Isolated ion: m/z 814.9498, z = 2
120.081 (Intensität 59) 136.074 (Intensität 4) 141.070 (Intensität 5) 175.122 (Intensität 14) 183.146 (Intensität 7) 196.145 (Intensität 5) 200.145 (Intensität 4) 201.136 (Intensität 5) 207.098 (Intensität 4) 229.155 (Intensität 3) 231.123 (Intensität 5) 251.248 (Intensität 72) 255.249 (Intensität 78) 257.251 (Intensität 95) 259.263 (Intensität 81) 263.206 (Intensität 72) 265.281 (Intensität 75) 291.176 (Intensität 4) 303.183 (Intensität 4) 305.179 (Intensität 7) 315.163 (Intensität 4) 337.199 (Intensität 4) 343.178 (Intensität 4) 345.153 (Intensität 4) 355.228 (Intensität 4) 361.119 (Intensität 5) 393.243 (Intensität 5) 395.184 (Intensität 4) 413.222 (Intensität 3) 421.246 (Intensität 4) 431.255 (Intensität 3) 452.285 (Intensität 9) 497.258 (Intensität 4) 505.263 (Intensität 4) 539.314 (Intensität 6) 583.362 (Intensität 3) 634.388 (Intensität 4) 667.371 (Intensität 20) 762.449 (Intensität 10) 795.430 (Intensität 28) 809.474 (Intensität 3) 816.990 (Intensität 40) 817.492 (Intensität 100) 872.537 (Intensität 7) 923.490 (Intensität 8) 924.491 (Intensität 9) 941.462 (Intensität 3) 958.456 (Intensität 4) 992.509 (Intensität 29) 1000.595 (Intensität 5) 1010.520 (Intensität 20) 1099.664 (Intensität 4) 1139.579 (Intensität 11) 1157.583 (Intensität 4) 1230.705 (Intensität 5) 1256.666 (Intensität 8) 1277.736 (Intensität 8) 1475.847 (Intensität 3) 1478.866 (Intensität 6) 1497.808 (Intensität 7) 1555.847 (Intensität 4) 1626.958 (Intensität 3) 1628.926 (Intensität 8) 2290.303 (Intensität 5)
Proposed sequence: [TMTpro]-FSQQQSFVQLL
Certainty: 99%
Modified residues: a TMTpro tag on the N-terminus
Monoisotopic mass: 1627.8894 Da
Error: -2.7 ppm
Explained intensity: 21%
Bonds covered: 9 of 10
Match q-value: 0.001
Fragment ions: 452.285 is b1, 539.314 is b2, 667.371 is b3, 795.430 is b4, 923.490 is b5, 1010.520 is b6, 1157.583 is b7, 1256.666 is b8, 1497.808 is b10, 992.509 is b6-H2O, 1139.579 is b7-H2O, 120.081 is immonium F, 924.491 is b5 M+1

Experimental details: organism=Cricetulus griseus. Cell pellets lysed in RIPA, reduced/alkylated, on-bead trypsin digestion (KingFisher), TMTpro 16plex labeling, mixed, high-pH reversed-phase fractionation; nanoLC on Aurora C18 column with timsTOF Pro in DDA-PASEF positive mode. Experimental condition: run type: fraction series; strain: CHO-K1 GS; material: cells; extract: tryptic peptides, high pH reversed-phase fraction; fraction: fraction 4. Protease used: trypsin. Acquisition was done on timsTOF Pro.